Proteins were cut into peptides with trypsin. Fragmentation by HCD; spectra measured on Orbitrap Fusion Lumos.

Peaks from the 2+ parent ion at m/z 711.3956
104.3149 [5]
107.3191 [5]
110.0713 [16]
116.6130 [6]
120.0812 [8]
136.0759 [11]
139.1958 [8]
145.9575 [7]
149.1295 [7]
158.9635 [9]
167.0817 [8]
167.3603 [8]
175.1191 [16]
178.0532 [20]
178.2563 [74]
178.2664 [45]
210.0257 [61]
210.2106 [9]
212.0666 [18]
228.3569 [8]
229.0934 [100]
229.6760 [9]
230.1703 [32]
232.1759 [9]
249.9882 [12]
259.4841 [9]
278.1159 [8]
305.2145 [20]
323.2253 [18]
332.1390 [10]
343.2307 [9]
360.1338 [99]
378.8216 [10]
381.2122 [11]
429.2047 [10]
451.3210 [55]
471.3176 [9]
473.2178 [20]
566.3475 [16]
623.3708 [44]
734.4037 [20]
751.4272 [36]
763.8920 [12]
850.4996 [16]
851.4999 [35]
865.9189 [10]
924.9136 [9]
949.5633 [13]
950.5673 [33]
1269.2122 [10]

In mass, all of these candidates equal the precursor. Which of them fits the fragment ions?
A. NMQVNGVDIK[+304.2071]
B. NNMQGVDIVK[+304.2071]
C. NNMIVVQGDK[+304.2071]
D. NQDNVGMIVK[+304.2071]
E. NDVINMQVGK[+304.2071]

Select C (NNMIVVQGDK[+304.2071]).

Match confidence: 99%
Fragment matches:
m/z 212.07: b2-NH3
m/z 229.09: b2
m/z 305.21: whole tag
m/z 332.14: a3
m/z 360.13: b3
m/z 451.32: y1
m/z 473.22: b4
m/z 566.35: y2
m/z 623.37: y3
m/z 734.40: y4-NH3
m/z 751.43: y4
m/z 850.50: y5
m/z 949.56: y6